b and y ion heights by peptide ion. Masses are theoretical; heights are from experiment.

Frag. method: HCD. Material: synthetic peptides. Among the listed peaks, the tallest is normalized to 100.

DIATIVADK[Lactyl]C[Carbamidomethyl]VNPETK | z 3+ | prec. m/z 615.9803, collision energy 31
    147.113 = 51 = y1
    229.118 = 100 = b2
    237.632 = 3 = y4 2+
    248.160 = 36 = y2
    300.155 = 32 = b3
    344.187 = 4 = y6 2+
    377.203 = 5 = y3
    401.203 = 22 = b4
    474.256 = 89 = y4
    500.271 = 7 = b9 2+
    514.287 = 11 = b5
    588.299 = 68 = y5
    613.356 = 4 = b6
    629.821 = 1 = b11 2+
    666.827 = 4 = y11 2+
    686.842 = 14 = b12 2+
    687.367 = 42 = y6
    999.536 = 1 = b9
    1047.514 = 1 = y8
    1332.646 = 1 = y11
    1372.678 = 1 = b12

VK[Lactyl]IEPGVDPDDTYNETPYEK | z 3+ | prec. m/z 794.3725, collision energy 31
    147.113 = 22 = y1
    276.155 = 10 = y2
    300.192 = 100 = b2
    319.163 = 1 = y5 2+
    398.234 = 1 = b7 2+
    413.276 = 44 = b3
    439.219 = 27 = y3
    455.748 = 2 = b8 2+
    504.274 = 1 = b9 2+
    536.271 = 96 = y4
    542.318 = 53 = b4
    619.301 = 5 = b11 2+
    637.319 = 29 = y5
    687.788 = 3 = y11 2+
    696.393 = 24 = b6
    736.315 = 20 = y12 2+
    751.357 = 36 = b13 2+
    766.362 = 14 = y6
    880.405 = 43 = y7
    910.488 = 13 = b8
    1043.468 = 25 = y8
    1144.516 = 6 = y9
    1259.543 = 9 = y10
    1374.570 = 4 = y11
    1471.622 = 11 = y12
    1586.649 = 1 = y13

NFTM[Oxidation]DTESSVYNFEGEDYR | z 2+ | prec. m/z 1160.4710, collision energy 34
    175.119 = 69 = y1
    262.119 = 16 = b2
    338.182 = 100 = y2
    363.166 = 6 = b3
    453.209 = 8 = y3
    639.273 = 24 = y5
    768.316 = 11 = y6
    915.384 = 11 = y7
    1029.427 = 15 = y8
    1192.491 = 23 = y9
    1291.559 = 9 = y10
    1378.591 = 8 = y11
    1465.623 = 22 = y12
    1594.666 = 6 = y13

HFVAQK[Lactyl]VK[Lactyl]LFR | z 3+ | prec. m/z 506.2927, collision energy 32
    175.119 = 50 = y1
    285.135 = 33 = b2
    292.153 = 1 = b5 2+
    318.197 = 8 = y4 2+
    322.187 = 22 = y2
    367.732 = 5 = y5 2+
    384.203 = 25 = b3
    392.211 = 30 = b6 2+
    435.271 = 34 = y3
    441.745 = 2 = b7 2+
    455.240 = 28 = b4
    467.790 = 3 = y6 2+
    531.819 = 2 = y7 2+
    583.299 = 30 = b5
    635.388 = 100 = y4
    671.880 = 1 = b10 2+
    734.456 = 59 = y5
    783.415 = 25 = b6
    882.483 = 13 = b7
    934.572 = 15 = y6

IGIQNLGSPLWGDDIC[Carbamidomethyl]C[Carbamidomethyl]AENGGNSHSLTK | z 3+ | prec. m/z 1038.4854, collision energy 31
    147.113 = 10 = y1
    171.113 = 10 = b2
    248.160 = 6 = y2
    284.197 = 6 = b3
    361.245 = 1 = y3
    412.255 = 3 = b4
    448.277 = 14 = y4
    526.298 = 4 = b5
    585.336 = 1 = y5
    639.382 = 5 = b6
    672.367 = 100 = y6
    696.404 = 6 = b7
    767.822 = 5 = y14 2+
    783.436 = 2 = b8
    881.878 = 2 = y16 2+
    900.453 = 7 = y9
    967.902 = 2 = y18 2+
    993.573 = 2 = b10
    1014.496 = 1 = y10
    1060.942 = 9 = y19 2+
    1143.539 = 11 = y11
    1166.010 = 29 = y21 2+
    1209.526 = 14 = y22 2+
    1238.037 = 20 = y23 2+
    1294.579 = 9 = y24 2+
    1351.600 = 3 = y25 2+
    1433.648 = 2 = b27 2+
    1472.172 = 1 = y27 2+
    1500.682 = 4 = y28 2+
    1534.637 = 3 = y14

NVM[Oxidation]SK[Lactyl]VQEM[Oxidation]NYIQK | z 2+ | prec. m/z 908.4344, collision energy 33
    147.113 = 44 = y1
    214.119 = 69 = b2
    275.171 = 55 = y2
    361.154 = 100 = b3
    388.255 = 50 = y3
    551.319 = 37 = y4
    648.302 = 26 = b5
    665.362 = 29 = y5
    747.371 = 20 = b6
    812.397 = 26 = y6
    941.440 = 37 = y7
    1069.498 = 92 = y8
    1168.567 = 86 = y9
    1368.683 = 19 = y10
    1455.715 = 42 = y11

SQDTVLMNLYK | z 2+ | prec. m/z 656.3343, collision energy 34
    147.113 = 24 = y1
    216.098 = 98 = b2
    310.176 = 46 = y2
    331.125 = 33 = b3
    423.260 = 22 = y3
    432.173 = 15 = b4
    531.241 = 3 = b5
    537.303 = 40 = y4
    668.344 = 52 = y5
    781.428 = 100 = y6
    880.496 = 42 = y7
    981.544 = 39 = y8
    1096.571 = 94 = y9

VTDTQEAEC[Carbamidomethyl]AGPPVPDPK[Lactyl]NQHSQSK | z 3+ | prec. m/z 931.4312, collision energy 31
    147.113 = 1 = y1
    201.123 = 1 = b2
    234.145 = 1 = y2
    316.150 = 1 = b3
    417.198 = 1 = b4
    449.235 = 1 = y4
    545.257 = 1 = b5
    563.286 = 1 = y9 2+
    669.326 = 1 = y11 2+
    714.353 = 1 = y6
    767.386 = 1 = y13 2+
    815.913 = 1 = y14 2+
    828.396 = 1 = y7
    844.424 = 1 = y15 2+
    874.379 = 1 = b8
    959.957 = 100 = y17 2+
    982.949 = 1 = b18 2+
    1028.512 = 1 = y8
    1125.565 = 1 = y9
    1239.072 = 1 = y22 2+
    1280.074 = 1 = b23 2+
    1337.644 = 1 = y11
    1533.766 = 1 = y13
    1687.840 = 1 = y15

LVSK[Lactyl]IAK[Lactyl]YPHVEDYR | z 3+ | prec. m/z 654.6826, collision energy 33
    175.119 = 9 = y1
    213.160 = 21 = b2
    300.192 = 3 = b3
    338.182 = 84 = y2
    409.693 = 9 = y6 2+
    453.209 = 5 = y3
    458.220 = 11 = y7 2+
    500.308 = 3 = b4
    539.751 = 8 = y8 2+
    582.252 = 10 = y4
    639.809 = 10 = y9 2+
    675.328 = 22 = y10 2+
    681.320 = 12 = y5
    731.870 = 16 = y11 2+
    818.379 = 10 = y6
    831.928 = 3 = y12 2+
    875.444 = 7 = y13 2+
    915.432 = 100 = y7
    1078.495 = 34 = y8
    1278.611 = 14 = y9
    1349.648 = 21 = y10
    1462.733 = 9 = y11

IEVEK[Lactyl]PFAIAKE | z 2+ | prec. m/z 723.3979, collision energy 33
    243.134 = 100 = b2
    276.155 = 18 = y2
    342.202 = 15 = b3
    347.193 = 21 = y3
    460.277 = 12 = y4
    471.245 = 6 = b4
    488.279 = 7 = y8 2+
    531.314 = 11 = y5
    671.361 = 3 = b5
    678.382 = 3 = y6
    775.435 = 80 = y7
    975.551 = 24 = y8
    1104.594 = 23 = y9
    1203.662 = 32 = y10
    1332.705 = 9 = y11

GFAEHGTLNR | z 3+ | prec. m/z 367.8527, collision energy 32
    175.119 = 14 = y1
    205.097 = 11 = b2
    252.150 = 1 = y4 2+
    271.622 = 1 = b5 2+
    280.661 = 1 = y5 2+
    289.162 = 5 = y2
    300.132 = 1 = b6 2+
    349.191 = 88 = y6 2+
    402.246 = 9 = y3
    413.712 = 10 = y7 2+
    449.230 = 100 = y8 2+
    522.765 = 1 = y9 2+
    542.236 = 1 = b5
    560.315 = 47 = y5
    697.374 = 9 = y6
    700.305 = 1 = b7
    826.417 = 1 = y7